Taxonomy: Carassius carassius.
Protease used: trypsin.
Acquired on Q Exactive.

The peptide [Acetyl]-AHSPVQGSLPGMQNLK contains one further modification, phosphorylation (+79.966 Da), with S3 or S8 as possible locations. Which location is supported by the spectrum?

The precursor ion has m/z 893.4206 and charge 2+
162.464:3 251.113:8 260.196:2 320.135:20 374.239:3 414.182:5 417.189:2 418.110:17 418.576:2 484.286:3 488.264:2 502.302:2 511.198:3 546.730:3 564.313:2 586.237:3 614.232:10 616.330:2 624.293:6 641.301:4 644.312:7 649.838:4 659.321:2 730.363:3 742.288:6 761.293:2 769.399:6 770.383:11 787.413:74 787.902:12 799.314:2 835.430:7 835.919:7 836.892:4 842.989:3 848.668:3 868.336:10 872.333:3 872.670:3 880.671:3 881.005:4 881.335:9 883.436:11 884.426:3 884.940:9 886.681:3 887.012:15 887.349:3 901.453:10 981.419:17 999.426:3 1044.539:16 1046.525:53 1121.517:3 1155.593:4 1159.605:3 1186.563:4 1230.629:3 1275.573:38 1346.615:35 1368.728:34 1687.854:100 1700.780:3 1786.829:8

Ion evidence (b3 at 418.110, y10 at 1044.539 and y13 at 1368.728) fits S3, not S8. Site = S3; peptide = [Acetyl]-AHS[Phospho]PVQGSLPGMQNLK.

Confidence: almost certain, 99%
Peak identities: [(251.113, "b2"), (260.196, "y2"), (320.135, "b3-H3PO4"), (374.239, "y3"), (414.182, "int(PGMQ)"), (417.189, "b4-H3PO4"), (418.110, "b3"), (484.286, "y4-H2O"), (502.302, "y4"), (586.237, "a5"), (614.232, "b5"), (644.312, "b6-H3PO4"), (742.288, "b6"), (770.383, "y7-NH3"), (787.413, "y7"), (787.902, "y15-H3PO4²⁺"), (799.314, "b7"), (836.892, "y15²⁺"), (868.336, "b8-H2O"), (884.426, "precursor-H2O²⁺"), (901.453, "b9-H3PO4"), (981.419, "b9-H2O"), (999.426, "b9"), (1044.539, "y10"), (1155.593, "y11-NH3"), (1186.563, "b12-H3PO4"), (1368.728, "y13")]